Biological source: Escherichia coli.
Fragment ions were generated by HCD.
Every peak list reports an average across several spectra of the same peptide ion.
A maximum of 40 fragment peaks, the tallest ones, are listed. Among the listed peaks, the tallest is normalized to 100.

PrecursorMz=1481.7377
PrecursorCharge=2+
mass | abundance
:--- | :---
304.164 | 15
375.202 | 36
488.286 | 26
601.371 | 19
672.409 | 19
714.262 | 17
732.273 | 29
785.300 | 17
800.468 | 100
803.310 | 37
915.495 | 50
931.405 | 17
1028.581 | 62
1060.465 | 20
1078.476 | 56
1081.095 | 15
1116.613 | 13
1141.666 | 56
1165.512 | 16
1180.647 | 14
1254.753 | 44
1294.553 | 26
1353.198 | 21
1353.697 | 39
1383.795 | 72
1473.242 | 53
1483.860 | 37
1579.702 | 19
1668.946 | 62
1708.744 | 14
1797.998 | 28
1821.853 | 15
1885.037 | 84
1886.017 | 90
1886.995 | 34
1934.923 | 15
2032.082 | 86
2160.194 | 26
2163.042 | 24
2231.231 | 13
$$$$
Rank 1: AADTEDEAKFSEWVELLLDQALLAER - 99%
Mods: none | Molecular formula: C131H204N32O46 | Monoisotopic mass: 2961.4607 Da | Explained intensity: 94% | Bonds covered: 19 of 25 | From protein: Chaperone protein HtpG (htpG, P0A6Z3)
Assignments: 304.164 (y2), 375.202 (y3), 488.286 (y4), 601.371 (y5), 672.409 (y6), 800.468 (y7), 915.495 (y8), 1028.581 (y9), 1141.666 (y10), 1254.753 (y11), 1383.795 (y12), 1668.946 (y14), 1797.998 (y15), 1885.037 (y16), 2032.082 (y17), 2160.194 (y18), 2231.231 (y19), 1180.647 (y20++), 1353.198 (y23++), 732.273 (b7), 803.310 (b8), 931.405 (b9), 1078.476 (b10), 1165.512 (b11), 1294.553 (b12), 1579.702 (b14), 1708.744 (b15), 1934.923 (b17), 2163.042 (b19), 714.262 (b7-H2O), 785.300 (b8-H2O), 1060.465 (b10-H2O), 1473.242 (precursor-NH3++), 1353.697 (y23++ M+1), 1886.017 (y16 M+1), 1886.995 (y16 M+2)